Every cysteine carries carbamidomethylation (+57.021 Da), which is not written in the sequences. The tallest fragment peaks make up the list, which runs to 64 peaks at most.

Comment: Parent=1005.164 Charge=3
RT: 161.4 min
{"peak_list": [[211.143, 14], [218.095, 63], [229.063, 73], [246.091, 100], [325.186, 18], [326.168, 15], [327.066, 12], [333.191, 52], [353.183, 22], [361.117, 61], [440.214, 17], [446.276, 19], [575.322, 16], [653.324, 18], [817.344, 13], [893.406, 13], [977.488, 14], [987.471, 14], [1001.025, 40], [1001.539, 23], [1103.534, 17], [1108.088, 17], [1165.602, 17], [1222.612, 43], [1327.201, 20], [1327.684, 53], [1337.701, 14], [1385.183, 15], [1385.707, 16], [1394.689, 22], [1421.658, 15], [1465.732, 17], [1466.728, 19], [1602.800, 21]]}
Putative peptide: NMDPLNDNVATLLHQSSDRFVAELWK
Est. probability: 90%
Mods: none; Molecular formula: C132H205N37O42S; Theoretical neutral mass: 3012.4764 Da; Explained intensity: 67%; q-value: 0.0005; From protein: Myosin-10 (Myh10, Q61879); Residues: 595-620; Organism: Mus musculus; Stretches of unproven order: N1-M2, P4-V9, A10-L13, S16-A22, W25-K26
Marked peaks: PL internal 211.143, a2+ 218.095, b2-NH3+ 229.063, b2+ 246.091, PLN internal 325.186, DPL internal 326.168, y2+ 333.191, b3+ 361.117, DPLN internal 440.214, y3+ 446.276, y4+ 575.322, PLNDNV internal 653.324, y17++ 1001.025, y23++ 1327.201, y11+ 1337.701, b13-NH3+ 1394.689, y12+ 1465.732, y12+ isotope 1466.728, y13+ 1602.800

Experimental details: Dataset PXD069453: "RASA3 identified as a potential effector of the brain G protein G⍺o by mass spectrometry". The sample derives from Mus musculus. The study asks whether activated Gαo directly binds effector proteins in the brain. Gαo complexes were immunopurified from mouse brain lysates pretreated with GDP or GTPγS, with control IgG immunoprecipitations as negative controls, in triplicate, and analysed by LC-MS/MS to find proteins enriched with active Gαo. Sample details: material: whole brain lysate immunoprecipitate; treatment: anti-Gαo IP, GDP; dose: 100 µM nucleotide; extract: gel plug in-gel tryptic digest. Digestion: trypsin. Data acquired on Q Exactive Plus.